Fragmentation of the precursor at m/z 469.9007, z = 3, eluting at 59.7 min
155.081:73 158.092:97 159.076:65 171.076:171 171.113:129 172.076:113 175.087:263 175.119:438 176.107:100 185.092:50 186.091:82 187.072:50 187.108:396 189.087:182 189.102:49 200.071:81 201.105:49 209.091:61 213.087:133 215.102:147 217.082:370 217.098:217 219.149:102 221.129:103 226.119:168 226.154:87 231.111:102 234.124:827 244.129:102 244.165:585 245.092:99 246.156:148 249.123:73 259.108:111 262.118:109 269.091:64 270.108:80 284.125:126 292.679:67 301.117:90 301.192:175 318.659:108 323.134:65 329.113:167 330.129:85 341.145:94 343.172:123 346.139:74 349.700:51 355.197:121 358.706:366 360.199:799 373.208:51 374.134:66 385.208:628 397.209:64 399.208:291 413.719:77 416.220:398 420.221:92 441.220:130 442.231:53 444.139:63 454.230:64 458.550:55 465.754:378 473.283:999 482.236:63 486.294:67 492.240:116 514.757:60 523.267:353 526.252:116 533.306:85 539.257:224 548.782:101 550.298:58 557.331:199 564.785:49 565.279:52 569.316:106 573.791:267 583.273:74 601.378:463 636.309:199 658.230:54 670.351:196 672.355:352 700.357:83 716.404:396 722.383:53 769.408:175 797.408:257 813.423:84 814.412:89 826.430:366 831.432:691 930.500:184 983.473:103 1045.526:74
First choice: NFTDVDDKINAR
Match probability: 0.99
Modifications: none | Calculated monoisotopic mass: 1406.6790 Da | Mass error: +0.9 ppm | Intensity explained: 53% | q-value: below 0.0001 | Taxon: Ruegeria pomeroyi | Residues whose order the peaks leave open: N1-F2
Fragment ions: y1-NH3 158.092, y1 175.119, int(DV-CO) 187.108, int(TD-CO) 189.087, int(DV) 215.102, int(TD) 217.082, int(FT-CO) 221.129, int(FT-H2O) 231.111, a2 234.124, int(DK) 244.129, b2-NH3 245.092, y2 246.156, int(FT) 249.123, b2 262.118, y5-NH3²⁺ 292.679, y5²⁺ 301.192, int(DVD) 330.129, y3-NH3 343.172, b3-NH3 346.139, y6-H2O²⁺ 349.700, y6²⁺ 358.706, y3 360.199, y7²⁺ 416.220, y8²⁺ 465.754, y4 473.283, y9-NH3²⁺ 514.757, y9²⁺ 523.267, y10-H2O²⁺ 564.785, y10-NH3²⁺ 565.279, y10²⁺ 573.791, y5 601.378, y6 716.404, y7-H2O 813.423, y7-NH3 814.412, y7 831.432, y8 930.500, y9 1045.526
Probably mixed in: LGPDALEPK, 2+, precursor 470.26. Ions: b2 171.113, y2 244.165, y3 373.208, b5 454.230, y4 486.294, y5 557.331, y6 672.355, y7 769.408, y8 826.430

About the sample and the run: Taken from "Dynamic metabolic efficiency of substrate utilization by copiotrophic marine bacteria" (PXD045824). Species in the dataset: Alteromonas macleodii and Ruegeria pomeroyi DSS-3. Sample details: strain: DSS-3; material: cells; medium: glucose + acetate. Peptides were produced with trypsin as the protease. Acquisition was done on Orbitrap Fusion.